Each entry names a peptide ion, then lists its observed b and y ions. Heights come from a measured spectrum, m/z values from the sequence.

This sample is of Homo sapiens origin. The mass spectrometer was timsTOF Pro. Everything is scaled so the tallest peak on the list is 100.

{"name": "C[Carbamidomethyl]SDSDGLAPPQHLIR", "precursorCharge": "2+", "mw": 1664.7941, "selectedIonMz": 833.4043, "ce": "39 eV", "mz_values": [401.287,450.129,538.346,565.156,622.177,735.261,763.457,806.299,860.510,931.547,1101.653], "intensity_values": [15,25,31,28,36,19,18,24,100,32,7], "label": ["y3","b4","y4","b5","b6","b7","y6","b8","y7","y8","y10"]}

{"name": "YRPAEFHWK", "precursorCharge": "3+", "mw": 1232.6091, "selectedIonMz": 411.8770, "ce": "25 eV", "mz_values": [309.156,320.172,333.192,451.219,470.251,488.262,617.304,617.319,746.362,764.373,817.399,901.432], "intensity_values": [66,29,78,39,83,21,100,50,16,75,44,12], "label": ["b5 2+","b2","y2","b7 2+","y3","b4","b5","y4","y5","b6","y6","b7"]}

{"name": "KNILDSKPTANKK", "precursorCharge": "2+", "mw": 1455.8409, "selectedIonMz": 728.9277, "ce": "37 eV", "mz_values": [243.145,389.251,469.313,584.340,658.388,786.483,799.467,873.515,988.542,1101.626], "intensity_values": [14,38,51,14,52,100,100,14,59,14], "label": ["b2","y3","b4","b5","y6","y7","b7","y8","y9","y10"]}

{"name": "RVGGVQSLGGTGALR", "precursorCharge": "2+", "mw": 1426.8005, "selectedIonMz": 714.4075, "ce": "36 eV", "mz_values": [469.288,631.352,684.379,744.436,797.463,831.468,854.484,911.506,959.527,1012.553,1140.612,1271.707], "intensity_values": [83,100,94,81,41,87,48,50,39,22,44,20], "label": ["b5","y7","b7","y8","b8","y9","b9","b10","y10","b11","b13","y14"]}

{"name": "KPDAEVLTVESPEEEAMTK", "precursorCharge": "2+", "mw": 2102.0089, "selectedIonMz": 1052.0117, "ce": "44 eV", "mz_values": [226.155,248.160,341.182,379.201,450.238,541.262,579.281,640.330,708.323,753.414,934.419,953.530,1021.451,1082.573,1350.609], "intensity_values": [77,51,73,27,37,100,24,49,98,47,24,24,58,57,33], "label": ["b2","y2","b3","y3","y4","b5","y5","b6","y6","b7","y8","b9","y9","b10","y12"]}

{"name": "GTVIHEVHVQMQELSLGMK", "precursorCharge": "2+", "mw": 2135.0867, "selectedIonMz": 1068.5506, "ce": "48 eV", "mz_values": [258.145,335.175,448.259,508.288,535.291,637.330,648.375,736.399,777.417,873.458,905.476,972.526,1036.517,1164.575,1263.644,1400.703], "intensity_values": [37,60,100,37,78,60,35,52,74,95,44,25,23,52,27,32], "label": ["b3","y3","y4","b5","y5","b6","y6","b7","y7","b8","y8","b9","y9","y10","y11","y12"]}

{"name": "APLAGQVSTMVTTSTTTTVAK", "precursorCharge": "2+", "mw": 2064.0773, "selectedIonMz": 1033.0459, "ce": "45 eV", "mz_values": [353.218,410.240,418.266,519.314,538.298,637.367,721.409,724.399,808.441,825.446,909.489,956.487,1010.536,1055.555,1109.605,1156.603,1240.645], "intensity_values": [32,17,41,100,74,87,84,57,70,88,55,16,49,61,30,41,14], "label": ["b4","b5","y4","y5","b6","b7","y7","b8","y8","b9","y9","b10","y10","b11","y11","b12","y12"]}

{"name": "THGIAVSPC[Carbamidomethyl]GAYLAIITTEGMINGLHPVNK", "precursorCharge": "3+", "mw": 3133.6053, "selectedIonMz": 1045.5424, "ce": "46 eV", "mz_values": [296.135,409.219,457.277,480.257,561.808,579.325,590.319,594.336,607.785,664.327,666.357,699.845,707.420,755.888,756.387,764.441,812.929,868.972,991.568,1051.499,1179.630,1214.562,1235.135,1271.146,1278.651,1308.673,1339.675,1398.683,1510.768,1511.767], "intensity_values": [35,50,100,58,35,25,35,18,33,36,59,91,21,7,41,7,69,47,21,8,10,32,32,47,38,43,27,20,28,7], "label": ["b3","b4","y4","b5","y10 2+","b6","y11 2+","y5","b12 2+","b13 2+","b7","b14 2+","y6","y14 2+","b15 2+","y7","b16 2+","y16 2+","y9","b11","y11","b12","y23 2+","b25 2+","y24 2+","y12","b26 2+","b14","y14","b15"]}

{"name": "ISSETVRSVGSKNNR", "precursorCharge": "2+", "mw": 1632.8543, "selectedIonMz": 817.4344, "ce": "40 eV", "mz_values": [417.198,518.246,618.332,1016.537,1116.623,1217.671,1345.707], "intensity_values": [94,100,40,84,16,43,16], "label": ["b4","b5","y5","b10","y10","y11","b13"]}

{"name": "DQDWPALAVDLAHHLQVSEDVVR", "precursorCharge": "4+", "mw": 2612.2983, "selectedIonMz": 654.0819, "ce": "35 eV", "mz_values": [244.093,359.120,373.256,488.283,545.199,591.317,617.325,642.252,659.847,695.365,704.357,713.289,751.907,803.426,809.421,858.955,894.474,897.410,931.484,951.016,986.534,1035.061,1044.568,1181.627,1318.686,1389.723], "intensity_values": [33,42,79,44,46,98,22,44,94,44,73,31,44,47,79,52,75,26,100,69,36,9,12,10,14,33], "label": ["b2","b3","y3","y4","b4","y10 2+","y5","b5","y11 2+","y12 2+","y6","b6","y13 2+","y7","y14 2+","y15 2+","y16 2+","b8","y8","y17 2+","y18 2+","y19 2+","y9","y10","y11","y12"]}

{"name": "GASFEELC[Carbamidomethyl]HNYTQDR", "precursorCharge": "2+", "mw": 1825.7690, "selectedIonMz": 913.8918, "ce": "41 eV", "mz_values": [290.146,418.204,492.209,519.252,621.251,682.315,734.336,796.358,894.366,933.417,1031.425,1093.448,1145.468,1206.532,1335.575,1464.617], "intensity_values": [58,33,71,100,57,73,28,52,33,61,61,25,12,27,11,11], "label": ["y2","y3","b5","y4","b6","y5","b7","y6","b8","y7","b9","y8","b10","y9","y10","y11"]}

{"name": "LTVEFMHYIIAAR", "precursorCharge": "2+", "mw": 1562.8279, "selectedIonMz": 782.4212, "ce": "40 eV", "mz_values": [317.193,430.277,443.250,543.361,590.318,706.425,843.484,858.418,974.524,1121.592,1250.635], "intensity_values": [74,100,38,71,63,76,62,31,50,15,29], "label": ["y3","y4","b4","y5","b5","y6","y7","b7","y8","y9","y10"]}

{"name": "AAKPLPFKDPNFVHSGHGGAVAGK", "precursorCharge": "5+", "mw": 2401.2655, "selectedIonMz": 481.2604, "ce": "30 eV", "mz_values": [275.171,368.229,374.240,377.204,420.720,481.313,484.782,489.249,502.298,559.320,669.339,696.379,717.865,725.434,753.400,775.379,840.432,977.491,979.505], "intensity_values": [70,79,78,52,66,48,35,59,42,11,19,10,60,33,10,26,100,52,11], "label": ["y3","b4","y4","y9 2+","y10 2+","b5","b9 2+","y11 2+","y6","y7","y14 2+","y8","y15 2+","b7","y9","y16 2+","y10","y11","b19 2+"]}